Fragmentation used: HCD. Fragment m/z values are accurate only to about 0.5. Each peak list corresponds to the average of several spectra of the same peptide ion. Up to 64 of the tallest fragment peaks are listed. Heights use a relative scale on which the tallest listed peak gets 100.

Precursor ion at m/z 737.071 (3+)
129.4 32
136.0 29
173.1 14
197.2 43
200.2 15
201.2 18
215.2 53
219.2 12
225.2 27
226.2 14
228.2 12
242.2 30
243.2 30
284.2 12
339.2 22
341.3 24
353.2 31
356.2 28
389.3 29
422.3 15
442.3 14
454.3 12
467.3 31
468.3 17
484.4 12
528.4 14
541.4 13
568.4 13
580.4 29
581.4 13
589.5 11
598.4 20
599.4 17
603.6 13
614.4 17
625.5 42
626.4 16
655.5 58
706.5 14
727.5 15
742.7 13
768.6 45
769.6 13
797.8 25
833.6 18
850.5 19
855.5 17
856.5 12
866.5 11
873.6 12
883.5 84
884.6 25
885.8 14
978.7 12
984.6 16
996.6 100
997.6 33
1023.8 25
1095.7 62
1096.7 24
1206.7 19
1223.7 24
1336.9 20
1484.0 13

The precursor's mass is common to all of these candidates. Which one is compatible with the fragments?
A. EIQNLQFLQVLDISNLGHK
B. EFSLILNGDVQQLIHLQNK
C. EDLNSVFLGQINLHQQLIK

Result: A, EIQNLQFLQVLDISNLGHK.

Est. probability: 99%
Identified fragments: 215.2 = a2 | 225.2 = b2-H2O | 284.2 = y2 | 341.3 = y3 | 353.2 = b3-H2O | 442.3 = y8(2+) | 454.3 = y4 | 467.3 = b4-H2O | 568.4 = y5 | 580.4 = b5-H2O | 581.4 = b5-H2O+i | 598.4 = b5 | 603.6 = y11-H2O(2+) | 655.5 = y6 | 742.7 = y13(2+) | 768.6 = y7 | 769.6 = y7+i | 855.5 = b7-H2O | 856.5 = b7-H2O+i | 866.5 = y8-NH3 | 873.6 = b7 | 883.5 = y8 | 884.6 = y8+i | 996.6 = y9 | 997.6 = y9+i | 1095.7 = y10 | 1096.7 = y10+i | 1206.7 = y11-NH3 | 1223.7 = y11 | 1336.9 = y12 | 1484.0 = y13